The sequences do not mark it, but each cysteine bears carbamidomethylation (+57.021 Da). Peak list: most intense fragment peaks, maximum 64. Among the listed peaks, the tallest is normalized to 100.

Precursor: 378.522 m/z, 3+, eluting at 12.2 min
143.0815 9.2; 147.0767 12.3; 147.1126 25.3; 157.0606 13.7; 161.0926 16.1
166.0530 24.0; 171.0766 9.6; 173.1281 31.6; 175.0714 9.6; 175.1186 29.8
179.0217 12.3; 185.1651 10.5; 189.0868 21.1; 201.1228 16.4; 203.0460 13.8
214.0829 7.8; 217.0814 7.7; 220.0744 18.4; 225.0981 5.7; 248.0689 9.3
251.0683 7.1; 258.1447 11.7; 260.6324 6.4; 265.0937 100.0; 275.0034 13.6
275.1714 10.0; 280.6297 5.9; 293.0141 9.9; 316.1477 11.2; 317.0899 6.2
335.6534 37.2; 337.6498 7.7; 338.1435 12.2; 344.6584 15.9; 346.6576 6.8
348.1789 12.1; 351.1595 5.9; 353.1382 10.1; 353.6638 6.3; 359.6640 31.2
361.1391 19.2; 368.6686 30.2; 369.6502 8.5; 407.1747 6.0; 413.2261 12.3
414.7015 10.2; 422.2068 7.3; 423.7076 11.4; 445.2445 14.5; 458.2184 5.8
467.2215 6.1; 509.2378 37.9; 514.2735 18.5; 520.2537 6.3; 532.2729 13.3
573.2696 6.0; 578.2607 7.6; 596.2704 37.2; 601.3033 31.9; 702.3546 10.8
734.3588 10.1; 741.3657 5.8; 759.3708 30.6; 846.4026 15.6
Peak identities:
175.1186 y1 +R
413.2261 y3 +TH
514.2735 y4 +T
601.3033 y5 +S
702.3546 y6 +T
759.3708 y7 +G
846.4026 y8 +S
423.7076 y8^2
467.2215 y9^2 +S
201.1228 b2 +VT
741.3657 y7-18
414.7015 y8-18^2
458.2184 y9-18^2
509.2378 y10-17^2
173.1281 a2
Best candidate: VTSSGTSTTHR 99%
Mods: none
Matched intensity: 28%
Cleavages seen: 8 of 10
Order not shown by the fragments: V1-T2, T9-H10

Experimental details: Organism(s): Mus musculus. Recorded for this sample: genotype: wild type; material: platelet releasate; treatment: thrombin 0.5 U/ml; time: 5 min; sex: male. The protein sample was treated with trypsin for digestion. Instrument: Q Exactive HF; fragmentation: HCD.